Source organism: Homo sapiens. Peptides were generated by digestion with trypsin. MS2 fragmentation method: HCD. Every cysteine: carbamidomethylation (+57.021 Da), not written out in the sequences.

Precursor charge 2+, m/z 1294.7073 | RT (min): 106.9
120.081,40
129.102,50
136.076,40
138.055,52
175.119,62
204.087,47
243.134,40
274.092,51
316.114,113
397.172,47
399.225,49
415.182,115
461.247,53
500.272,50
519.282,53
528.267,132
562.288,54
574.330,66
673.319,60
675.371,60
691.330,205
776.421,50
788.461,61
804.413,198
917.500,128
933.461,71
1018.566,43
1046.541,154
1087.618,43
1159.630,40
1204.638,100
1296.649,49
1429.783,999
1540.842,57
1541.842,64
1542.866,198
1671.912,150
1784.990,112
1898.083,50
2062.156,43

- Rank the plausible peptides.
  EDAVLYLLEIPKGEMVTILAQSR [99%]

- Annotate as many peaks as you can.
  136.076 -> Y immonium, 175.119 -> y1, 243.134 -> int(LE), 316.114 -> b3, 397.172 -> b4-H2O, 399.225 -> int(DAVL), 415.182 -> b4, 461.247 -> y4, 500.272 -> a5, 519.282 -> int(YLLE), 528.267 -> b5, 574.330 -> y5, 673.319 -> b6-H2O, 691.330 -> b6, 776.421 -> a7, 788.461 -> y7, 804.413 -> b7, 917.500 -> b8, 1018.566 -> y9, 1046.541 -> b9, 1087.618 -> y19 2+, 1159.630 -> b10, 1204.638 -> y11, 1429.783 -> y13, 1542.866 -> y14, 1671.912 -> y15, 1784.990 -> y16, 1898.083 -> y17

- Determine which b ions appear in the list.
  b3, b4, b5, b6, b7, b8, b9 and b10.

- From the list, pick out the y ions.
  y1, y4, y5, y7, y9, y11, y13, y14, y15, y16, y17 and y19.

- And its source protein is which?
  Tight junction protein 2 (TJP2, Q9UDY2), residues 569 to 591.